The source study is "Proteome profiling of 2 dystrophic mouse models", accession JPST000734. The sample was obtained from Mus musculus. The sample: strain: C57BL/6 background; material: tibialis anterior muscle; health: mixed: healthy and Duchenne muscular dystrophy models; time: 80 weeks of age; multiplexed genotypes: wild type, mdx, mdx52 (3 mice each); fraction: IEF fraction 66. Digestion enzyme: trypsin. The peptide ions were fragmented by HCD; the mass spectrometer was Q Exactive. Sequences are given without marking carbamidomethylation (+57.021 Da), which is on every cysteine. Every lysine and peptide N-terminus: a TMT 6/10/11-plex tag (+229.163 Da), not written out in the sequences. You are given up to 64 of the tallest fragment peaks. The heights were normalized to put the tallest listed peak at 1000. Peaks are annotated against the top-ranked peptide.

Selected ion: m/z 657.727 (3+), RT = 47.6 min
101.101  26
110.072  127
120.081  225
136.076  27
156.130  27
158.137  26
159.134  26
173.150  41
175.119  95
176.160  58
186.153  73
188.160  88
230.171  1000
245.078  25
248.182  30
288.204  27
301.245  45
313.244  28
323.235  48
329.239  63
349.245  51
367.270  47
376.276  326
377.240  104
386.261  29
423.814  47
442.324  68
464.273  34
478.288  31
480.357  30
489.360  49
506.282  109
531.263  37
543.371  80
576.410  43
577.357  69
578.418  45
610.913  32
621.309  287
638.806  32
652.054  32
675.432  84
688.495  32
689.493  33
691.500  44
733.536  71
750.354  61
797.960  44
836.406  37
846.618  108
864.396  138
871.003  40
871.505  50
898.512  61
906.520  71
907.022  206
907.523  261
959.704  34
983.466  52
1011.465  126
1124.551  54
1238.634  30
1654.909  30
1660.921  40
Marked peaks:
175.12	y1
288.20	y2
323.24	y3++
329.24	b1
442.32	b2
543.37	b3
898.51	b6
301.25	a1
230.17	whole tag
Candidates, best first:
1) VLTPEEQLADKLR isolated at M+1 - possible
2) VLTPEEQ[Deamidated]LADKLR - unlikely
The 1 Da shift has two readings: isotope or deamidation.